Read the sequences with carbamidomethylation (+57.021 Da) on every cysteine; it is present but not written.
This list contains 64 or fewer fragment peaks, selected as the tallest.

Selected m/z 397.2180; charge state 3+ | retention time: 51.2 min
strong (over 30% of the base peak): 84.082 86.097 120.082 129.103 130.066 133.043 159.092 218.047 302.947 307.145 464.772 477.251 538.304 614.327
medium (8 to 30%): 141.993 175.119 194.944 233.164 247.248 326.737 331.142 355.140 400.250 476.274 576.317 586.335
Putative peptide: KLGEWVGLCK
Estimated confidence: 90%
Molecular formula: C54H88N14O14S; Theoretical neutral mass: 1188.6325 Da; Explained intensity: 53%; Backbone bonds with an ion: 3 of 9; Taxon: Homo sapiens; Residues the ladder does not order: K1-W5, G7-L8, C9-K10
Peak labels: 307.15 y2, 477.25 y4, 576.32 y5, 614.33 b5, 129.10 y1-H2O, 586.34 a5, 331.14 internal GLC, 84.08 immonium K-NH3, 86.10 immonium L/I, 133.04 immonium C(cam), 159.09 immonium W

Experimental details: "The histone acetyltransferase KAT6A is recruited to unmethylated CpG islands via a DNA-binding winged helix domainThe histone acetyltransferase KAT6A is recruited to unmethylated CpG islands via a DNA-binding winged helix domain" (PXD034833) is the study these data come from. Material from Homo sapiens was analysed. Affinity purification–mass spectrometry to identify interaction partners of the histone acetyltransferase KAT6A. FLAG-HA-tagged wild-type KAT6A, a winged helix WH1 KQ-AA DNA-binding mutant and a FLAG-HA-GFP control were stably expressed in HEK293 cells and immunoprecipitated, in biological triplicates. The sample: strain: HEK293; material: cells; extract: FLAG immunoprecipitation. The protease here was trypsin. Acquired on Q Exactive HF with HCD.